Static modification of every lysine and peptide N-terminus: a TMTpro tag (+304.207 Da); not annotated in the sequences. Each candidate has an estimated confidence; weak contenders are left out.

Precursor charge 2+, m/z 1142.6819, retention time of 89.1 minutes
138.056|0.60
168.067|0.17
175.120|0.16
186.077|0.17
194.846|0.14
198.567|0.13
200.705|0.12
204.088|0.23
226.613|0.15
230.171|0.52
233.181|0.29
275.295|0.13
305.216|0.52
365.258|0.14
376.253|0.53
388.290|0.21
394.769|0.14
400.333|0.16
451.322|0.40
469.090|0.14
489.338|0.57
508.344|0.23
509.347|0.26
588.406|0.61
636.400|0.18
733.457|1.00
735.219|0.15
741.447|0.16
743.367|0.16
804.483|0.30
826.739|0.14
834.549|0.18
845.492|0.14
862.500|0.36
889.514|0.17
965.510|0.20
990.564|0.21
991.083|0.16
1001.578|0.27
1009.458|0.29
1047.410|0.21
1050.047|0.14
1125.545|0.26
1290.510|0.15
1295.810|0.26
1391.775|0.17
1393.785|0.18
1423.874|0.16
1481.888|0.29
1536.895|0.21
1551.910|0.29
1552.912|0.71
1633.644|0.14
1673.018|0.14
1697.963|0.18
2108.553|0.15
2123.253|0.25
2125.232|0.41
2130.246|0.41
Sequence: ALVSEWKEPQGK
Conf.: 99%
Modified residues: only the fixed ones
Chemical formula: C86[13C]21H173N19[15N]6O28
Calculated monoisotopic mass: 2283.3409 Da
Precursor error: +3.7 ppm
Explained intensity: 36%
From protein: DNA damage-binding protein 1 (Ddb1, Q3U1J4)
Organism: Mus musculus
Neutral mass: 2283.349 Da
Order not fixed by the main ion series: S4-E5
Assigned peaks:
mz,ion
451.322,y1+
508.344,y2+
636.400,y3+
733.457,y4+
862.500,y5+
376.253,b1+
489.338,b2+
588.406,b3+
804.483,b5+
990.564,b6+
1551.910,b8+
889.514,y10-H2O++
845.492,internal WKEP
305.216,tag ion

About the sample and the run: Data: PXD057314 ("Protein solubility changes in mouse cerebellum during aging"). Sample from Mus musculus. Sample details: run type: fraction series; material: cerebellum; fraction: 20. The proteins had been digested by trypsin. Recorded with HCD fragmentation (instrument: Orbitrap Exploris 480).